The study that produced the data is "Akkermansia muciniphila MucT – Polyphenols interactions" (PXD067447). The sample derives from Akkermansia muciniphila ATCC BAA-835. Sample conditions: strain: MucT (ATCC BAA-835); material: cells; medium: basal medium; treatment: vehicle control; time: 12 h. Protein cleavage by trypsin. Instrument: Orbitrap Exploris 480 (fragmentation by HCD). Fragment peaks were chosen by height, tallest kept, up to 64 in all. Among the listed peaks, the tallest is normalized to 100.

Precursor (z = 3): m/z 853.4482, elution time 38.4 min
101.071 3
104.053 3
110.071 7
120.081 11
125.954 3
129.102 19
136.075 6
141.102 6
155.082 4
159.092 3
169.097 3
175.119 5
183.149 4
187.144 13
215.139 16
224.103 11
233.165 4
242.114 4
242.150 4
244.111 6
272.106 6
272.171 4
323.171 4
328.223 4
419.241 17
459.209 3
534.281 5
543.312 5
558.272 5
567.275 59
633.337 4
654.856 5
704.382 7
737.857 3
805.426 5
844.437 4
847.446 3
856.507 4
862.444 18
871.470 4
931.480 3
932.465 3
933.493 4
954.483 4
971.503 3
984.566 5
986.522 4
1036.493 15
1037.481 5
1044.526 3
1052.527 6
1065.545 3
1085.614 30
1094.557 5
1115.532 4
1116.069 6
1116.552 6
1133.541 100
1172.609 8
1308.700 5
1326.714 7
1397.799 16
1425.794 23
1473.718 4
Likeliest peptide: TLLQMLRQTPGSVPC[Propionamide]GTAVDFPR
Chance of being right: 75%
Also possible: other (prob. 25%)
Neutral mass: 2557.323 Da
Ion assignments:
101.07 immonium Q
104.05 immonium M
120.08 immonium F
155.08 int(PG)
175.12 y1
187.14 a2
215.14 b2
224.10 int(PGS-H2O)
242.11 int(PGS)
242.15 int(LQ)
244.11 int(PC[Propionamide]-CO)
272.11 int(PC[Propionamide])
272.17 y2
328.22 b3
419.24 y3
543.31 b9++
558.27 y10-H2O++
567.28 y10++
633.34 y5
654.86 b12-H2O++
704.38 y6
805.43 y7
844.44 y8-H2O
847.45 p-H2O+++
856.51 b7
862.44 y8
954.48 b18-H2O++
984.57 b8
986.52 y18++
1036.49 y9
1085.61 b9
1115.53 y10-H2O
1116.07 y20++
1133.54 y10
1172.61 y21++
1308.70 b12-H2O
1326.71 b12
1397.80 a13
1425.79 b13
1473.72 y14